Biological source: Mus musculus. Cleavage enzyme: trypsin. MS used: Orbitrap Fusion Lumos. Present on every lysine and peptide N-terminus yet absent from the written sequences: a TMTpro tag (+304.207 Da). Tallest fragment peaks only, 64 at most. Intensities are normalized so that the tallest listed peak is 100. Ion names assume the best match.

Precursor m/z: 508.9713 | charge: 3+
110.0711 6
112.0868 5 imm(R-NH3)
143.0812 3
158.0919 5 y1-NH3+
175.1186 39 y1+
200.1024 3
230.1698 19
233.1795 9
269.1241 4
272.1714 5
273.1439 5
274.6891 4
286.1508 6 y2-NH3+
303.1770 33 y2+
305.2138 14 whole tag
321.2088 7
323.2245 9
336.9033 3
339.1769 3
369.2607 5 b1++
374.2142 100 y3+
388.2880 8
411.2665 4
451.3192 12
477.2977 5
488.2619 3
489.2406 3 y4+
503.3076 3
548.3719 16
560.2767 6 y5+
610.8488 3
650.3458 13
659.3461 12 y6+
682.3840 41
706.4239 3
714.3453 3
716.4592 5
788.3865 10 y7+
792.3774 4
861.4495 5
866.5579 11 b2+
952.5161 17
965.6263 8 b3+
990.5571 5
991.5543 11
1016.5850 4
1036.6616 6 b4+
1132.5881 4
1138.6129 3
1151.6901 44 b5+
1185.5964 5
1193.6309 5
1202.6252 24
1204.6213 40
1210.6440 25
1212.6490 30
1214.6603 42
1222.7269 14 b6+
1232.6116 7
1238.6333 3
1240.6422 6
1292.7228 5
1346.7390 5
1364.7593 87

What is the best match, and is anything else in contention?
KEVADAQR [99%]

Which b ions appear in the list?
b1, b2, b3, b4, b5 and b6.

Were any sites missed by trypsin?
It contains 1, located after K1.

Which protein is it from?
Cingulin (Cgn, P59242), residues 873 to 880.

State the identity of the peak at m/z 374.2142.
You are looking at y3+ at m/z 374.2142, which corresponds to the last 3 residues (AQR), charge 1+.